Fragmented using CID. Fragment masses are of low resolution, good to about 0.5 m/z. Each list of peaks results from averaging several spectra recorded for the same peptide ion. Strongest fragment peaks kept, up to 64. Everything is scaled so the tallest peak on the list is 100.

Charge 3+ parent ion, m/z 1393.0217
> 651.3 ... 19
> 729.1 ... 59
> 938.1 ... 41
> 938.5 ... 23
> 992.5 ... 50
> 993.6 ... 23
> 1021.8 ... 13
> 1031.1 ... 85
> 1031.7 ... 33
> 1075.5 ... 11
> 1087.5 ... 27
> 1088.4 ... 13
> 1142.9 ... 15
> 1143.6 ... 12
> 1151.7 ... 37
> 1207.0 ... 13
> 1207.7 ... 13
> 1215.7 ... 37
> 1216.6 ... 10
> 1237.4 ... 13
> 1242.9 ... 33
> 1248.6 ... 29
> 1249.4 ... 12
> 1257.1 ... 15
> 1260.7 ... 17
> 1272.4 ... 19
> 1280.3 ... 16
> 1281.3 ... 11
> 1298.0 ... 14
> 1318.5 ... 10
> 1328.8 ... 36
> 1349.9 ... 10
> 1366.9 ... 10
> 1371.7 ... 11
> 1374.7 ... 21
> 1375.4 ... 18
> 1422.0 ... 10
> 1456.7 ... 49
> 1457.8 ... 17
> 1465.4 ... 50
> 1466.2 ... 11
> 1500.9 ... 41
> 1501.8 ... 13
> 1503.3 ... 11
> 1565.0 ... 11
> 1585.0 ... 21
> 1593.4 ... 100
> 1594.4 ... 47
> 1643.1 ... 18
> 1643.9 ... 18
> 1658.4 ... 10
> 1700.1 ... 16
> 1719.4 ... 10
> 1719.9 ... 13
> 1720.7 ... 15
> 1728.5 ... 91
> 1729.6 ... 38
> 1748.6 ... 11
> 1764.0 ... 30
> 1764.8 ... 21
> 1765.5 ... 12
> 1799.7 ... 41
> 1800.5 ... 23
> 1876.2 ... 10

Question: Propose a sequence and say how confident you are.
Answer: Q(-17.03)NLLQAAGNVGQASGELLQQIGESDTDPHFQDILM(+15.99)QLAK
Assignment confidence: 99%
Also possible: none

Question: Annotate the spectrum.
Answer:
| m/z | ion |
|---|---|
| 651.3 | b6 |
| 729.1 | y12²⁺ |
| 938.5 | b19²⁺ |
| 992.5 | b10 |
| 993.6 | b10 iso1 |
| 1031.1 | y18²⁺ |
| 1075.5 | y9 |
| 1087.5 | y19²⁺ or b22²⁺ |
| 1151.7 | y20²⁺ |
| 1215.7 | y21²⁺ |
| 1242.9 | y35³⁺ |
| 1248.6 | b13 |
| 1249.4 | b13 iso1 |
| 1272.4 | y22²⁺ |
| 1328.8 | y23²⁺ |
| 1374.7 | b15-H2O |
| 1422.0 | y25²⁺ |
| 1456.7 | y12 |
| 1457.8 | y12 iso1 |
| 1465.4 | y26²⁺ |
| 1500.9 | y27²⁺ |
| 1565.0 | y28²⁺ |
| 1593.4 | y29²⁺ |
| 1643.1 | y30²⁺ |
| 1700.1 | y31²⁺ |
| 1719.4 | y32-H2O²⁺ |
| 1728.5 | y32²⁺ |
| 1764.0 | y33²⁺ |
| 1799.7 | y34²⁺ |

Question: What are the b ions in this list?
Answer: b6, b10, b13 and b19.

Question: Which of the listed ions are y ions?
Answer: y9, y12, y18, y20, y21, y22, y23, y25, y26, y27, y28, y29, y30, y31, y32, y33, y34 and y35.

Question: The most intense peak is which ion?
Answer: Peak at m/z 1593.4, assigned y29²⁺: the last 29 residues (GQASGELLQQIGESDTDPHFQDILMQLAK), charge 2+.